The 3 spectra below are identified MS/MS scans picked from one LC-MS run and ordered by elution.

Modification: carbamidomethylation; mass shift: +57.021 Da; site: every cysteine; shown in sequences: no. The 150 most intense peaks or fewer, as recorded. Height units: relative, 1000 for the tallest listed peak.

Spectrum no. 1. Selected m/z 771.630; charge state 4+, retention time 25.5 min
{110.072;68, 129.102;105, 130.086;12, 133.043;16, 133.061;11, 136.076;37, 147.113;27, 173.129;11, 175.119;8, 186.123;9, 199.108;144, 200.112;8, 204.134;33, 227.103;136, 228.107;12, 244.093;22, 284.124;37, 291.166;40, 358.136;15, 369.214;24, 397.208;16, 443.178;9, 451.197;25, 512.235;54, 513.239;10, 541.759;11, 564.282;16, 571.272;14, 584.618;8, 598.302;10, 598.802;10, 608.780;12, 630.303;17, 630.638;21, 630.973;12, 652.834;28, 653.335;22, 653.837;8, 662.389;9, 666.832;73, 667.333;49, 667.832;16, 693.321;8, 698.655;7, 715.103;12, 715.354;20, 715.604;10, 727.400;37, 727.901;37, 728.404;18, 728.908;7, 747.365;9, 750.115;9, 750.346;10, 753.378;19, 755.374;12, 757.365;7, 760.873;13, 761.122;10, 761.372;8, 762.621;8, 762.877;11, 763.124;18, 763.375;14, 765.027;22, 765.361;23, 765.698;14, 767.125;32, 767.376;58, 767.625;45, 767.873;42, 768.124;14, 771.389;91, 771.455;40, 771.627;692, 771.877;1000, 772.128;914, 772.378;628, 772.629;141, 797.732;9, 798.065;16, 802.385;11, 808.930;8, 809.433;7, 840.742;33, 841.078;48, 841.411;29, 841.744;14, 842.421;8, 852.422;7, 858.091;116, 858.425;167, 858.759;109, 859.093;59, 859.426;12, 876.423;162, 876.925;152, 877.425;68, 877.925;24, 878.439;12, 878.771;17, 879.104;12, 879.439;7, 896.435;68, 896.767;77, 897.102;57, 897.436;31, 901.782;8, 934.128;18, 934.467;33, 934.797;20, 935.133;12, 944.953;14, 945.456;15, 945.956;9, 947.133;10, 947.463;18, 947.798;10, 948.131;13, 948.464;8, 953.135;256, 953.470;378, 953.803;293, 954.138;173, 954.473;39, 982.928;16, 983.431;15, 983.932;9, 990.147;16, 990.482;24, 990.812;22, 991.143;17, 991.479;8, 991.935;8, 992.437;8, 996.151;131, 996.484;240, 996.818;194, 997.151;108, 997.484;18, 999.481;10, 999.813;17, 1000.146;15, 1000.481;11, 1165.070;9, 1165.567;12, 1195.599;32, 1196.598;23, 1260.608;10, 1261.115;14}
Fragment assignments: y1 (147.113) | y2 (204.134) | y3 (291.166) | y4 (451.197) | y5 (564.282) | y6 (693.321) | y11^2+ (608.780) | y16^2+ (876.423) | y16^3+ (584.618) | y17^2+ (944.953) | y17^3+ (630.303) | y21^2+ (1165.070) | y23^3+ (858.091) | y24^3+ (896.435) | y25^3+ (934.128) | y26^3+ (953.135) | y26^4+ (715.103) | y27^3+ (996.151) | y27^4+ (747.365) | b2 (227.103) | b3 (284.124) | b4 (397.208) | b5 (512.235) | b7 (755.374) | b8 (852.422) | b10^2+ (541.759) | b11 (1195.599) | b11^2+ (598.302) | b12^2+ (666.832) | b13^2+ (715.354) | b22^3+ (797.732) | b23^2+ (1260.608) | b23^3+ (840.742) | y1-H2O (129.102) | y1-NH3 (130.086) | y2-H2O (186.123) | a2 (199.108) | a4 (369.214) | precursor-H2O^4+ (767.125) | precursor-NH3^4+ (767.376) | precursor^4+ (771.627) | imm(H) (110.072) | imm(C(cam)) (133.043) | a2 13C (200.112) | b2 13C (228.107) | b5 13C (513.239) | b11^2+ 13C (598.802) | y17^3+ 13C (630.638) | y17^3+ 13C2 (630.973) | b12^2+ 13C (667.333) | b12^2+ 13C2 (667.832) | precursor-NH3^4+ 13C (767.625) | precursor-NH3^4+ 13C2 (767.873) | precursor-NH3^4+ 13C3 (768.124) | precursor^4+ 13C (771.877) | precursor^4+ 13C2 (772.128) | precursor^4+ 13C3 (772.378) | b22^3+ 13C (798.065) | b23^3+ 13C (841.078) | b23^3+ 13C2 (841.411) | b23^3+ 13C3 (841.744) | y23^3+ 13C (858.425) | y23^3+ 13C2 (858.759) | y23^3+ 13C3 (859.093) | y16^2+ 13C (876.925) | y16^2+ 13C2 (877.425) | y16^2+ 13C3 (877.925) | y24^3+ 13C (896.767) | y24^3+ 13C2 (897.102) | y24^3+ 13C3 (897.436) | y25^3+ 13C (934.467) | y25^3+ 13C2 (934.797) | y25^3+ 13C3 (935.133) | y17^2+ 13C (945.456) | y17^2+ 13C2 (945.956) | y26^3+ 13C (953.470) | y26^3+ 13C2 (953.803) | y26^3+ 13C3 (954.138) | y27^3+ 13C (996.484) | y27^3+ 13C2 (996.818) | y27^3+ 13C3 (997.151) | y21^2+ 13C (1165.567) | b11 13C (1196.598) | b23^2+ 13C (1261.115)
Rank 1: PEGIDSRPETLHPGRPQPPAEEELCSGK
Assignment confidence: firm
Bond coverage: 18 of 27 | Source protein: Vitronectin (VTN, P04004) | Species: Homo sapiens | Residues the ladder does not order: S6-R7, E9-T10, G14-Q17, P18-E22

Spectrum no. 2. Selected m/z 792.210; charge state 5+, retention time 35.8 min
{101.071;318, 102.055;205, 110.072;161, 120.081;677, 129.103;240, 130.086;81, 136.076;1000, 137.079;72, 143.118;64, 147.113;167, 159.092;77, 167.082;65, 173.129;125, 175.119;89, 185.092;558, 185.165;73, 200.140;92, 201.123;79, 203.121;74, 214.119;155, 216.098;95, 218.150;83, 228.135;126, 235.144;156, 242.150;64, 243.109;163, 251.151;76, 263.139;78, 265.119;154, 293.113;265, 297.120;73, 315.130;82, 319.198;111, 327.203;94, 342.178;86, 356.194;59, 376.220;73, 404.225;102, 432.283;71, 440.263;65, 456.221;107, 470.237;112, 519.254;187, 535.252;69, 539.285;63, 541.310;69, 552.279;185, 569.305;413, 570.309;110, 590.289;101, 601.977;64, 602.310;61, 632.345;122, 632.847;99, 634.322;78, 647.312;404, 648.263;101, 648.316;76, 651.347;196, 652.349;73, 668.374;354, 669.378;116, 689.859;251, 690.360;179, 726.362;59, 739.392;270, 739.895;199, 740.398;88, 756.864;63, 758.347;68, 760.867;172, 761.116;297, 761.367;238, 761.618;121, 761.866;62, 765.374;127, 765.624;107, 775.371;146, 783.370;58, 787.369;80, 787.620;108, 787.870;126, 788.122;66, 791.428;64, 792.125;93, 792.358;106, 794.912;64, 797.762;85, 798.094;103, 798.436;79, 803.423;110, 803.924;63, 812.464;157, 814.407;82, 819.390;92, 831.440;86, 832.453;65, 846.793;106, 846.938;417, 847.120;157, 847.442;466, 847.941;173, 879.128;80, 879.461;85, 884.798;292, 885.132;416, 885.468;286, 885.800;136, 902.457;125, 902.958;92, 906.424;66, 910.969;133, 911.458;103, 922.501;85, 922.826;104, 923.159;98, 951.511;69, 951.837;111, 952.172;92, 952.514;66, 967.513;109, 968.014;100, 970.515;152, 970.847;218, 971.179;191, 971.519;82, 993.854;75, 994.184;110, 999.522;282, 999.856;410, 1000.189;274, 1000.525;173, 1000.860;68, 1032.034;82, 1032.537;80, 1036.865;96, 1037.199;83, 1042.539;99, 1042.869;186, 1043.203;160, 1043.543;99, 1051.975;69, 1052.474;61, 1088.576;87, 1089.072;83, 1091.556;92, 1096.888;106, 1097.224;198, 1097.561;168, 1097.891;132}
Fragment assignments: y1 (147.113) | y2 (218.150) | y3 (319.198) | y4 (432.283) | y8 (812.464) | y12^2+ (632.345) | y13^2+ (689.859) | y14^2+ (739.392) | y15^2+ (803.423) | y16^2+ (846.938) | y17^2+ (910.969) | y18^2+ (967.513) | y19^2+ (1032.034) | y20^2+ (1088.576) | y22^3+ (797.762) | y24^3+ (884.798) | y25^3+ (922.501) | y26^3+ (951.511) | y27^3+ (970.515) | y28^3+ (999.522) | y29^3+ (1042.539) | y30^3+ (1096.888) | b2 (214.119) | b3 (342.178) | b4 (456.221) | b5 (569.305) | b6 (668.374) | b7 (831.440) | y1-H2O (129.103) | y1-NH3 (130.086) | y2-H2O (200.140) | y2-NH3 (201.123) | y15-NH3^2+ (794.912) | y17-NH3^2+ (902.457) | b5-NH3 (552.279) | b6-NH3 (651.347) | b7-NH3 (814.407) | a5 (541.310) | int(QS) (216.098) | int(NL) (228.135) | int(VY-CO) (235.144) | int(IQ) (242.150) | int(NQ) (243.109) | int(VY) (263.139) | int(YE-CO) (265.119) | int(YE) (293.113) | int(NLV) (327.203) | int(QNL) (356.194) | int(NQNL) (470.237) | imm(Q) (101.071) | imm(E) (102.055) | imm(H) (110.072) | imm(F) (120.081) | imm(Y) (136.076) | imm(Y) 13C (137.079) | b5 13C (570.309) | y12^2+ 13C (632.847) | b6-NH3 13C (652.349) | b6 13C (669.378) | y13^2+ 13C (690.360) | y14^2+ 13C (739.895) | y14^2+ 13C2 (740.398) | y22^3+ 13C (798.094) | y15^2+ 13C (803.924) | y16^2+ 13C (847.442) | y16^2+ 13C2 (847.941) | y24^3+ 13C (885.132) | y24^3+ 13C2 (885.468) | y24^3+ 13C3 (885.800) | y17-NH3^2+ 13C (902.958) | y26^3+ 13C (951.837) | y26^3+ 13C2 (952.172) | y26^3+ 13C3 (952.514) | y18^2+ 13C (968.014) | y27^3+ 13C (970.847) | y27^3+ 13C2 (971.179) | y27^3+ 13C3 (971.519) | y28^3+ 13C (999.856) | y28^3+ 13C2 (1000.189) | y28^3+ 13C3 (1000.525) | y19^2+ 13C (1032.537) | y29^3+ 13C (1042.869) | y29^3+ 13C2 (1043.203) | y29^3+ 13C3 (1043.543) | y20^2+ 13C (1089.072) | y30^3+ 13C (1097.224) | y30^3+ 13C2 (1097.561) | y30^3+ 13C3 (1097.891)
Rank 1: VNQNLVYESGSLNFSKLEIQSQVDSQHVGHSVLTAK picked at isotope +1
Assignment confidence: good
Bond coverage: 26 of 35 | Source protein: Apolipoprotein B-100 (APOB, P04114) | Species: Homo sapiens | Residues the ladder does not order: V1-N2, N13-F14, S15-K16, S25-V28, G29-V32

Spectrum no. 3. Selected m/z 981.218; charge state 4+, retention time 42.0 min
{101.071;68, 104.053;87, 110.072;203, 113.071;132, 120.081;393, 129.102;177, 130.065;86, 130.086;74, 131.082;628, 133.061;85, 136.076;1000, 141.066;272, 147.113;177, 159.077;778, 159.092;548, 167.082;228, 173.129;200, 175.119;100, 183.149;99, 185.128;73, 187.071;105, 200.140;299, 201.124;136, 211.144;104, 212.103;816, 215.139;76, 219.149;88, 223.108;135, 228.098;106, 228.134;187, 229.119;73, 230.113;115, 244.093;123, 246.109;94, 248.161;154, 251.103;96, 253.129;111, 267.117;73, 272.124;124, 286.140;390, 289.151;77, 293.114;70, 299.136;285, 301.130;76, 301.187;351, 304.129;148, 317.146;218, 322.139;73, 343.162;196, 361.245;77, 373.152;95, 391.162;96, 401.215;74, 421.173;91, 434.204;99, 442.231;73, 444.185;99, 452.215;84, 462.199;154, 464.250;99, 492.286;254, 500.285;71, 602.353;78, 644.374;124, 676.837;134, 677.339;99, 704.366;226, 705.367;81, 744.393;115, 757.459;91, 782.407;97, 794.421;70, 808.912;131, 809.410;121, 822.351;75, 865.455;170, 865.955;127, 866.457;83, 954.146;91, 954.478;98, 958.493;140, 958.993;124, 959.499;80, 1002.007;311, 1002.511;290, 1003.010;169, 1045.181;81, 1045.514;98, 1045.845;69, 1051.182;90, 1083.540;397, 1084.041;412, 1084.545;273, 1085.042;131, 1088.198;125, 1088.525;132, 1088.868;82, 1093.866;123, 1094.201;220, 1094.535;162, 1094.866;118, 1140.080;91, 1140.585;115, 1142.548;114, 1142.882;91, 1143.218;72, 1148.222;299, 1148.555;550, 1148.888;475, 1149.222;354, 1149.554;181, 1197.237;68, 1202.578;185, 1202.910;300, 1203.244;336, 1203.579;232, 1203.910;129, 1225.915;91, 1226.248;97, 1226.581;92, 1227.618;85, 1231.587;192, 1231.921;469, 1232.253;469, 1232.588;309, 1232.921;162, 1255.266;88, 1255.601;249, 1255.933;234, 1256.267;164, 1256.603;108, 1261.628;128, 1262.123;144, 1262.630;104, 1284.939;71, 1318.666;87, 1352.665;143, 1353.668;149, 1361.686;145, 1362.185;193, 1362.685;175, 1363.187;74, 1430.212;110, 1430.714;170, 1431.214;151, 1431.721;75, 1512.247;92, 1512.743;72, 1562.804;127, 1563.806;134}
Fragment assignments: y1 (147.113) | y2 (248.161) | y3 (361.245) | y4 (492.286) | y6 (704.366) | y10 (1227.618) | y12^2+ (744.393) | y13^2+ (808.912) | y14^2+ (865.455) | y15^2+ (958.493) | y16^2+ (1002.007) | y17^2+ (1083.540) | y18^2+ (1140.080) | y20^2+ (1261.628) | y22^2+ (1361.686) | y23^2+ (1430.212) | y26^3+ (1093.866) | y27^3+ (1148.222) | y28^3+ (1202.578) | y29^3+ (1231.587) | y30^3+ (1255.266) | b2 (159.077) | b3 (230.113) | b4 (317.146) | b14^2+ (822.351) | y1-H2O (129.102) | y1-NH3 (130.086) | b2-H2O (141.066) | b3-H2O (212.103) | b4-H2O (299.136) | b5-H2O (462.199) | a2 (131.082) | a4 (289.151) | int(SL-CO) (173.129) | int(LN-CO) (200.140) | int(SL) (201.124) | int(IT) (215.139) | int(SY-CO) (223.108) | int(SAS-H2O) (228.098) | int(LN) (228.134) | int(NE) (244.093) | int(SAS) (246.109) | int(SY) (251.103) | int(YE) (293.114) | int(YH) (301.130) | int(ASY-H2O) (304.129) | int(ASY) (322.139) | int(YEQ) (421.173) | int(ITER) (500.285) | imm(Q) (101.071) | imm(M) (104.053) | imm(H) (110.072) | imm(F) (120.081) | imm(Y) (136.076) | imm(W) (159.092) | y6 13C (705.367) | y13^2+ 13C (809.410) | y14^2+ 13C (865.955) | y14^2+ 13C2 (866.457) | y15^2+ 13C (958.993) | y15^2+ 13C2 (959.499) | y16^2+ 13C (1002.511) | y16^2+ 13C2 (1003.010) | y17^2+ 13C (1084.041) | y17^2+ 13C2 (1084.545) | y17^2+ 13C3 (1085.042) | y26^3+ 13C (1094.201) | y26^3+ 13C2 (1094.535) | y26^3+ 13C3 (1094.866) | y18^2+ 13C (1140.585) | y27^3+ 13C (1148.555) | y27^3+ 13C2 (1148.888) | y27^3+ 13C3 (1149.222) | y28^3+ 13C (1202.910) | y28^3+ 13C2 (1203.244) | y28^3+ 13C3 (1203.579) | y29^3+ 13C (1231.921) | y29^3+ 13C2 (1232.253) | y29^3+ 13C3 (1232.588) | y30^3+ 13C (1255.601) | y30^3+ 13C2 (1255.933) | y30^3+ 13C3 (1256.267) | y20^2+ 13C (1262.123) | y20^2+ 13C2 (1262.630) | y22^2+ 13C (1362.185) | y22^2+ 13C2 (1362.685) | y22^2+ 13C3 (1363.187) | y23^2+ 13C (1430.714) | y23^2+ 13C2 (1431.214) | y23^2+ 13C3 (1431.721)
Rank 1: ASASYYEQYHSLNEIYSWIEFITERHPDMLTK
Assignment confidence: firm
Bond coverage: 21 of 31 | Source protein: Carboxypeptidase B2 (CPB2, Q96IY4) | Species: Homo sapiens | Residues the ladder does not order: A1-S2, E7-Y9, S11-L12, N13-E14, F21-I22, T23-H26, P27-D28

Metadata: The sample was taken from Homo sapiens. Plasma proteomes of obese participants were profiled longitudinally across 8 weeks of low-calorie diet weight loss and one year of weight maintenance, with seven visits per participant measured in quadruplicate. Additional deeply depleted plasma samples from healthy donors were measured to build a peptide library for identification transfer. Digested with trypsin. Fragmentation method: HCD.